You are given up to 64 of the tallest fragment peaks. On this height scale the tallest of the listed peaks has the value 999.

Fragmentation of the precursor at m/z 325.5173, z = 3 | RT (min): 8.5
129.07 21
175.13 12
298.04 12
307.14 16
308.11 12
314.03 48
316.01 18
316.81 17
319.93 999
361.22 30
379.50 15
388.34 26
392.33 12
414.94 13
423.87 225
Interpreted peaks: y3+ = 361.22; y7++ = 388.34; y8++ = 423.87; precursor-H2O+++ = 319.93
Best match: KAQTGKGER (prob. 99%)
Modifications: none
Elemental formula: C39H71N15O14
Theoretical neutral mass: 973.5305 Da
Protein's organism: Clostridioides difficile
Order taken from the database: Q3-K6, G7-R9

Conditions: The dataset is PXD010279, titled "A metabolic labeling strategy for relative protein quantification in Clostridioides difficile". The sample is from Clostridioides difficile 630. Experimental condition: strain: 630Δerm; material: cells; extract: cytosolic protein fraction; medium: brain heart infusion (BHI) complex medium; time: late exponential phase; internal standard: 15N-labelled cells grown on 15N-CDCM. For digestion, trypsin was used. Recorded with CID fragmentation (instrument: LTQ Orbitrap Velos). Expect fragment mass errors of up to 0.5 m/z.